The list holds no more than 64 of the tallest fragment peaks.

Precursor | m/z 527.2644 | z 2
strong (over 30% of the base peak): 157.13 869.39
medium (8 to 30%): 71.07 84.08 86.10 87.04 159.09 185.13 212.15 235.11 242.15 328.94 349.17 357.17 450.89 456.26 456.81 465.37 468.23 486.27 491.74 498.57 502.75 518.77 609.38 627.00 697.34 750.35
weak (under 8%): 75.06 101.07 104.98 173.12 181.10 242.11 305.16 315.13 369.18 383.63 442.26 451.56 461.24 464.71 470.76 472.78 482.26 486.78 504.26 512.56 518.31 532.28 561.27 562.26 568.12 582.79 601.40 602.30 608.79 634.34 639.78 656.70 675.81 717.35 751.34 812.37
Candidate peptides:
  AIGDPMFFR: 95%
Elemental formula: C49H72N12O12S
Monoisotopic mass: 1052.5113 Da
Matched intensity: 40%
Cleavages seen: 4 of 8
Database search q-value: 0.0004
Source protein: Heat shock 70 kDa protein 17 (L484_017703, W9SM97)
Order not shown by the fragments: P5-R9
Fragment assignments: L/I immonium at 86.10, a2+ at 157.13, b2+ at 185.13, b3+ at 242.15, y2-NH3+ at 305.16, y5++ at 349.17, b4+ at 357.17, y8++ at 491.74, y5+ at 697.34, y6+ at 812.37, y7+ at 869.39

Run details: Origin (species): Morus alba. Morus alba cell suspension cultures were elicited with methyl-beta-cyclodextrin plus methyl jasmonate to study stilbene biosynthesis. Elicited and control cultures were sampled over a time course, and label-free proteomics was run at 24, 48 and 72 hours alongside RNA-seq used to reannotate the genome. The sample: material: suspension culture cells; extract: total protein, phenol extraction, tryptic digest; time: 24 h. Digestion enzyme: trypsin. Fragmentation: CID; instrument: 6550 iFunnel Q-TOF LC/MS.